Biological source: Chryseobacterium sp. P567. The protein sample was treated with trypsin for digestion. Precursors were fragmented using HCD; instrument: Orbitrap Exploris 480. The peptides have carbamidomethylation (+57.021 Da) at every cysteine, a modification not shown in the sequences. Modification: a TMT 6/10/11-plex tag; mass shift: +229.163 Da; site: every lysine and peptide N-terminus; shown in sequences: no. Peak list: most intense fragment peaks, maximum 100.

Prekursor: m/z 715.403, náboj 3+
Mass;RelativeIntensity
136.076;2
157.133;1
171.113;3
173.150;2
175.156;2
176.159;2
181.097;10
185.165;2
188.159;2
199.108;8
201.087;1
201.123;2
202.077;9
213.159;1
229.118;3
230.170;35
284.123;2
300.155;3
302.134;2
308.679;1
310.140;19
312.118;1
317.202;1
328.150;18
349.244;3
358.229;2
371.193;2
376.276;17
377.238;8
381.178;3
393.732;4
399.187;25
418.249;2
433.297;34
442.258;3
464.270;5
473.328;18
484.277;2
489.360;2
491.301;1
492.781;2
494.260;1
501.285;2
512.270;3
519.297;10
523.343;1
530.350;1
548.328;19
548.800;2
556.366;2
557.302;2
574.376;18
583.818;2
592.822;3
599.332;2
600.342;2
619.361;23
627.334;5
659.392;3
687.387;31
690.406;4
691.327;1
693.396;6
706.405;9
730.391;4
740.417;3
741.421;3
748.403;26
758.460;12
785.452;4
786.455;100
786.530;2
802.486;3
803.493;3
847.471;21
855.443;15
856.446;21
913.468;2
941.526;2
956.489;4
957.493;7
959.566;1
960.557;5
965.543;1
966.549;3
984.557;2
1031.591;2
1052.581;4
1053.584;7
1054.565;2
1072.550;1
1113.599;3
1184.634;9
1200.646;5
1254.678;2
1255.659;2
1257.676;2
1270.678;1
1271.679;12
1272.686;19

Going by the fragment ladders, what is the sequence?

Precursor (3+) at m/z 715.403: neutral mass 2143.187 Da.

Stepping through the y ions from the C-terminus, beginning from water plus a proton (19.018):
y1 376.276: +357.258 = K(+229.16)
y2 433.297: +57.021 = G
y3 548.328: +115.031 = D
y4 619.361: +71.033 = A
y5 748.403: +129.042 = E
y6 847.471: +99.068 = V
y7 960.557: +113.086 = L/I
y8 1031.591: +71.034 = A
What is left from the last y ion to MH+: 1112.60 = an unread stretch

b ions in order from the N-terminus, measured from a proton (1.007):
b1 317.202: +316.195 = S with the terminal +229.16
b2 418.249: +101.047 = T
b3 519.297: +101.048 = T
b5 687.387: +168.090 = a gap that fits A + P (order open)
b6 786.455: +99.068 = V
b8 984.557: +198.102 = a gap that fits P + T (order open)
b9 1113.599: +129.042 = E
b10 1184.634: +71.035 = A

From these steps alone: STT{168.090}V{198.102}EALVEADGK. Any L could be I.

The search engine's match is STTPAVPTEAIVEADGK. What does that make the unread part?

- PA: calculated 168.090, observed 168.090
- PT: calculated 198.100, observed 198.102
Calculated mass 2143.178 Da; observed 2143.187 Da.

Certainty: firm
Peaks accounted for:
171.113  int. AV
181.097  int. TP-H2O
185.165  int. IV-CO
199.108  int. TP
201.087  int. EA
201.123  int. VE-CO
213.159  int. IV
229.118  int. VE
230.170  whole tag
284.123  int. TEA-H2O
300.155  int. TTP
302.134  int. TEA
310.140  int. PTE-H2O
317.202  b1
328.150  int. PTE
371.193  int. TTPA
376.276  y1
399.187  int. PTEA
418.249  b2
433.297  y2
491.301  a3
501.285  b3-H2O
512.270  int. PTEAI
519.297  b3
548.328  y3
619.361  y4
659.392  a5
687.387  b5
730.391  y5-H2O
748.403  y5
758.460  a6
786.455  b6
847.471  y6
960.557  y7
966.549  b8-H2O
984.557  b8
1031.591  y8
1113.599  b9
1184.634  b10
Likely co-fragmented peptide: FSYLDTPK, charge 2, m/z 714.91; its peaks: b2 464.270, y2 473.328, y3 574.376, b3 627.334, b4 740.417, y5 802.486, b5 855.443, b6 956.489, y6 965.543, y7 1052.581